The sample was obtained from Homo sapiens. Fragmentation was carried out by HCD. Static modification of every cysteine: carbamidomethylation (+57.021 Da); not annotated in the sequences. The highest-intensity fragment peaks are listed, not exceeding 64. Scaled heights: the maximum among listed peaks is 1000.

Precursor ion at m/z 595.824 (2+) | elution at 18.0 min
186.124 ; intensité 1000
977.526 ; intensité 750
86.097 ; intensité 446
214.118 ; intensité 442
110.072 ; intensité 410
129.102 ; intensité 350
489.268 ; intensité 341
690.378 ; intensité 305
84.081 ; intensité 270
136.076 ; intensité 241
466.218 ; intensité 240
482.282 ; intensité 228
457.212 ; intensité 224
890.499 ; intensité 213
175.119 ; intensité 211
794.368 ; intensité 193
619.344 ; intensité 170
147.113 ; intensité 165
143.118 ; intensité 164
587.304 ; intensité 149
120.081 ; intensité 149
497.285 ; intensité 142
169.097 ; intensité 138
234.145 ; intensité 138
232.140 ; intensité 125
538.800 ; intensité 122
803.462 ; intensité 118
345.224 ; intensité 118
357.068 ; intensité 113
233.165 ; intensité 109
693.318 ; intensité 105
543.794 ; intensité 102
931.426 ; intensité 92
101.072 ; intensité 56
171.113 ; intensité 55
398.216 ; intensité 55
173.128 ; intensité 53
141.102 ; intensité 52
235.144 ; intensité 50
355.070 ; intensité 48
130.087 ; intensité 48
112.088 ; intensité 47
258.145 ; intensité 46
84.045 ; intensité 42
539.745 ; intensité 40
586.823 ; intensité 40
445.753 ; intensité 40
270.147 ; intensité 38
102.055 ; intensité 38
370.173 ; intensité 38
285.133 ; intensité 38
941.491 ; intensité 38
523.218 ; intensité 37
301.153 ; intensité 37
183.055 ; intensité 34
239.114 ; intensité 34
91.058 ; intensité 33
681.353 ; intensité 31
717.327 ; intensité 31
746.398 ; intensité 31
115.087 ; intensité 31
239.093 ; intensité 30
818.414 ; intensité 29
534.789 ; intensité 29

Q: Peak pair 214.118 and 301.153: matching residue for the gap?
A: That is a gap of 87.035, so it matches serine (S) (residue mass 87.032).

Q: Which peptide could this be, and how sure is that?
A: NVSSLAHHLGR
Reliability: secure

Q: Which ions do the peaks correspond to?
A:
- 86.097: immonium L/I
- 110.072: immonium H
- 112.088: immonium R-NH3
- 143.118: internal LG-CO
- 171.113: internal LG
- 175.119: y1
- 186.124: a2
- 214.118: b2
- 232.140: y2
- 301.153: b3
- 345.224: y3
- 370.173: b4-H2O
- 445.753: y8^2+
- 482.282: y4
- 489.268: y9^2+
- 538.800: y10^2+
- 586.823: precursor-H2O^2+
- 587.304: precursor-NH3^2+
- 619.344: y5
- 690.378: y6
- 803.462: y7
- 890.499: y8
- 941.491: b9-H2O
- 977.526: y9